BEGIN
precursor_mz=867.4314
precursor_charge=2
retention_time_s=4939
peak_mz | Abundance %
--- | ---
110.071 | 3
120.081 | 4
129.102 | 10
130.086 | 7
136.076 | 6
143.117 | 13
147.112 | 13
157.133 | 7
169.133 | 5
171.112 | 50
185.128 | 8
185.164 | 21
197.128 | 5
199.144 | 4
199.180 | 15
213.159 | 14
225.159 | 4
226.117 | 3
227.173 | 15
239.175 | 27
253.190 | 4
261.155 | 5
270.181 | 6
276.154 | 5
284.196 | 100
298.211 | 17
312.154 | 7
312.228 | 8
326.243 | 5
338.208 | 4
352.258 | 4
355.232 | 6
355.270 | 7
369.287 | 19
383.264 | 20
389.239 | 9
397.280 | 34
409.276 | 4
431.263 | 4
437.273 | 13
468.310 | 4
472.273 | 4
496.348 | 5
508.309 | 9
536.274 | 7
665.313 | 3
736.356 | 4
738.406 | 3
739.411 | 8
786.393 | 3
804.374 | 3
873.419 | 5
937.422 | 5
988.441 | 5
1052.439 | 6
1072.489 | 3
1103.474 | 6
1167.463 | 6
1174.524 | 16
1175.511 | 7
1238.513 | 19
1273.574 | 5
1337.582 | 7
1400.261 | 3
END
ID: VAILVADDSNAEM[Oxidation]LEK
Estimated probability: 99%
PTMs: oxidation on M13 | Chemical formula: C73H124N18O28S | Explained intensity: 68% | Neutral mass: 1732.848 Da | Order not shown by the fragments: V1-A2, S9-N10
Assignments: y1-H2O = 129.10; y1-NH3 = 130.09; a2 = 143.12; y1 = 147.11; internal AI-CO = 157.13; b2 = 171.11; internal AI = 185.13; internal LV-CO = 185.16; internal IL-CO = 199.18; internal LV = 213.16; internal IL = 227.17; y2 = 276.15; b3 = 284.20; internal AIL = 298.21; internal ILV = 326.24; a4 = 369.29; y3 = 389.24; b4 = 397.28; y4-CH4SO = 472.27; b5 = 496.35; y4 = 536.27; y5 = 665.31; y6 = 736.36; y7-CH4SO = 786.39; y8 = 937.42; y9 = 1052.44; y10-CH4SO = 1103.47; y10 = 1167.46; y11-CH4SO = 1174.52; y11 = 1238.51; y12 = 1337.58

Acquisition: Protease: trypsin. MS instrument: Q Exactive | fragmentation: HCD.